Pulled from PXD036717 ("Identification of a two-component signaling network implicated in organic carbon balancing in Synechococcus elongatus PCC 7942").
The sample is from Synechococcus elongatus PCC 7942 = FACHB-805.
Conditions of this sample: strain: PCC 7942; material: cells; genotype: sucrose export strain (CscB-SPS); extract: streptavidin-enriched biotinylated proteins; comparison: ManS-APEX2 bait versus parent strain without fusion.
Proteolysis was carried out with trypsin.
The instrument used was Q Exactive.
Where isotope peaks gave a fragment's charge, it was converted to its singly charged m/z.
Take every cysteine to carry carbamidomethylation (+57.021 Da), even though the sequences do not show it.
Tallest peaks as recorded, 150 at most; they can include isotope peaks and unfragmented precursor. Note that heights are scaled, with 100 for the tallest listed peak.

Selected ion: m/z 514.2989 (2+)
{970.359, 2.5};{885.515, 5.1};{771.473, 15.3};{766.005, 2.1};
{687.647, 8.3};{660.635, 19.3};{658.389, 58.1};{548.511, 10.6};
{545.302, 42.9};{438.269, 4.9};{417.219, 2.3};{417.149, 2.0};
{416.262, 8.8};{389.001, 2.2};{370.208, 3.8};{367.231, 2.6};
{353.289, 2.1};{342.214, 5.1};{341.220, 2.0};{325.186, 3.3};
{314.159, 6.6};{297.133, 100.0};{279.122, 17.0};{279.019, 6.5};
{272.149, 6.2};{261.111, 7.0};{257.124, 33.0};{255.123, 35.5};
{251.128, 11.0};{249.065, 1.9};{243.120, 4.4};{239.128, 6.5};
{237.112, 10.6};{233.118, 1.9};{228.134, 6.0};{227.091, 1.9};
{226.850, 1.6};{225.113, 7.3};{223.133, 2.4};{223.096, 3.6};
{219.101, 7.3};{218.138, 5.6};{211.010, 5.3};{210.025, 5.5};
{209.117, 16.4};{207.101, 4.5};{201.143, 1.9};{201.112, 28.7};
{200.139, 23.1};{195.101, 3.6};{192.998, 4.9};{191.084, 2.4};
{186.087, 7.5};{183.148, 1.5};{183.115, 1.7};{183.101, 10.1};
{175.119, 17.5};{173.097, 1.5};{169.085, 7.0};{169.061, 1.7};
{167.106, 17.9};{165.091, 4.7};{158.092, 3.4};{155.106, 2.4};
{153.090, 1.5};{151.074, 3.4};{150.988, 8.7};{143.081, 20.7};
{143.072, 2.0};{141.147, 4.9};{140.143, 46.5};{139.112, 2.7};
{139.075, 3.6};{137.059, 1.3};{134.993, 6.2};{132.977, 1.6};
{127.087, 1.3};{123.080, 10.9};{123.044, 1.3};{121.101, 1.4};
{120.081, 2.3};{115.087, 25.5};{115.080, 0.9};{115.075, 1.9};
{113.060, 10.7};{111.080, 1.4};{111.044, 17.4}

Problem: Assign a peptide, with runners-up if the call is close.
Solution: AANLLEQLR - confident, 99%

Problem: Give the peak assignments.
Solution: 658.389 -> y5; 545.302 -> y4; 257.124 -> b3; 115.087 -> a2; 143.081 -> b2; 175.119 -> y1; 771.473 -> y6; 416.262 -> y3; 342.214 -> a4; 885.515 -> y7; 370.208 -> b4; 158.092 -> y1-NH3; 341.220 -> int. NLL

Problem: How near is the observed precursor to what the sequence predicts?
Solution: The theoretical m/z is 514.2984, which gives an error of +1.0 ppm.

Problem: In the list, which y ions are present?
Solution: y1, y3, y4, y5, y6 and y7.

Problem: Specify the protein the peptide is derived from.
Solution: Transaldolase (tal, Q5N127, Synechococcus sp.), residues 2 to 10; it is shared, with other genes numbering 1.

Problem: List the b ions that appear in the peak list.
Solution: b2, b3 and b4.